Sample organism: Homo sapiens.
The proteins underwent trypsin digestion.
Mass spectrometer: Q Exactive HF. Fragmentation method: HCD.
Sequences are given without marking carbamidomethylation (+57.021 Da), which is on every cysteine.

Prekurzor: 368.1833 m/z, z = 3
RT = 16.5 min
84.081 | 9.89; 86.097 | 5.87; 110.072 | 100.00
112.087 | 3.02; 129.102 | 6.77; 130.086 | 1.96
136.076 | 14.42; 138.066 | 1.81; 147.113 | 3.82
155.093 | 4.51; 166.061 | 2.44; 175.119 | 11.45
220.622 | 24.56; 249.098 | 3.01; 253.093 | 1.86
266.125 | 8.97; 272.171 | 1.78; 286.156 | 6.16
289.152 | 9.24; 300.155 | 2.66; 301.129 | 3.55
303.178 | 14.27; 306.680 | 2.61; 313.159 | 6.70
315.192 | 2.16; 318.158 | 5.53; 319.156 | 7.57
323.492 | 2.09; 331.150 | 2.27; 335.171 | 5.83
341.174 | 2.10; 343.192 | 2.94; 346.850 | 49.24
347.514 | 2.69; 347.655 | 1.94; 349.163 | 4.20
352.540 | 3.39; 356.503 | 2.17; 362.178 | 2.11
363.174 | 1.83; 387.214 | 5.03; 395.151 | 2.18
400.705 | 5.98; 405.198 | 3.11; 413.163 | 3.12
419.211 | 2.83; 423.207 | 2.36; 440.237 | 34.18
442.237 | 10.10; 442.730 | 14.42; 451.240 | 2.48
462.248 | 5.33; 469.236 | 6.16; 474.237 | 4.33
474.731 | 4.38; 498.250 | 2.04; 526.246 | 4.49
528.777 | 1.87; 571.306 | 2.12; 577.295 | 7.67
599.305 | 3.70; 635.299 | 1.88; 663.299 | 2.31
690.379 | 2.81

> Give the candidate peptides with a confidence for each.
HQM[+15.9949]LHHQR
Confidence in the match: very high, 99%

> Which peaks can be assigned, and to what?
86.097 = immonium L/I, 110.072 = immonium H, 112.087 = immonium R-NH3, 175.119 = y1, 220.622 = y3 2+, 249.098 = b2-NH3, 266.125 = b2, 289.152 = y4 2+, 303.178 = y2, 346.850 = p-CH4SO 3+, 349.163 = b3-CH4SO, 362.178 = p-H2O 3+, 387.214 = y6-CH4SO 2+, 395.151 = b3-H2O, 413.163 = b3, 419.211 = y6 2+, 423.207 = y3-NH3, 440.237 = y3, 462.248 = b4-CH4SO, 474.731 = y7-NH3 2+, 498.250 = a4, 526.246 = b4, 577.295 = y4, 599.305 = b5-CH4SO, 663.299 = b5, 690.379 = y5

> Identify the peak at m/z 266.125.
m/z 266.125: b2, the first 2 residues (HQ), charge 1+.

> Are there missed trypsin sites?
No site was missed.